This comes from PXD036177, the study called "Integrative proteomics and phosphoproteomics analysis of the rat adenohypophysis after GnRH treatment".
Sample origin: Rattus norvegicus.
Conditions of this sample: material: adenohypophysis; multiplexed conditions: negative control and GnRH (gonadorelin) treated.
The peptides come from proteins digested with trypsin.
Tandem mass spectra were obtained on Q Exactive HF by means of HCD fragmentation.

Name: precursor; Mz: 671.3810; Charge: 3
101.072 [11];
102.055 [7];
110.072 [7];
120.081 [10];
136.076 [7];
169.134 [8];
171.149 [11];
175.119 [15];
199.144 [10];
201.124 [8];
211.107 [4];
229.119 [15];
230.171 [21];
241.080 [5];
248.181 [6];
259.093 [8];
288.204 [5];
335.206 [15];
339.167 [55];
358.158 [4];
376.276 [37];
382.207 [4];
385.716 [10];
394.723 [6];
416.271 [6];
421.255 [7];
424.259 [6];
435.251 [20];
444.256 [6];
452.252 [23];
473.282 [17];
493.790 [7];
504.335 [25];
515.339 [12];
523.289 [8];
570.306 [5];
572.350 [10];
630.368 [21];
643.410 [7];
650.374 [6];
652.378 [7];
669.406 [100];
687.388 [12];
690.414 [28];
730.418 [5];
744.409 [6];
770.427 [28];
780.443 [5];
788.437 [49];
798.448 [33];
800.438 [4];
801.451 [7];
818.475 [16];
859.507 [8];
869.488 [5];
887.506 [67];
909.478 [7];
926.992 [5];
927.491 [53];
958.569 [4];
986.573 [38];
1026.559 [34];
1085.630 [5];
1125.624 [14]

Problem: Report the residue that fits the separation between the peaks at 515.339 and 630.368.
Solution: The match is asparagine (N) with deamidation: gap 115.029, residue mass 115.027.

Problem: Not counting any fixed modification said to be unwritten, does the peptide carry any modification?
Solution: Yes. Mods: a TMT 6/10/11-plex tag on the N-terminus and deamidation on N4.

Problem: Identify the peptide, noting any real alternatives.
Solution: (tmt)-VSVN(deam)GTVVVEEPVGQLR
Assignment confidence: firm, 99%
Other contenders: nothing close

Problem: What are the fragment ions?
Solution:
101.072: immonium Q
102.055: immonium E
171.149: int VV-CO
175.119: y1
199.144: int VV
201.124: int TV
211.107: int VE-H2O
229.119: int VE
230.171: intact tag
241.080: int EE-H2O
259.093: int EE
288.204: y2
335.206: y6^2
382.207: int PVGQ
416.271: b2
473.282: y4
515.339: b3
572.350: y5
630.368: b4
652.378: y6-NH3
669.406: y6
687.388: b5
770.427: b6-H2O
780.443: y7-H2O
788.437: b6
798.448: y7
859.507: a7
869.488: b7-H2O
887.506: b7
909.478: y8-H2O
927.491: y8
986.573: b8
1026.559: y9
1125.624: y10

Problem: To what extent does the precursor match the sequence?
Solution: The calculated value is m/z 671.3790, and the resulting error is +2.9 ppm.

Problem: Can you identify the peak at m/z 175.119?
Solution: The identity of the m/z 175.119 peak is y1: the last residue (R), charge 1+.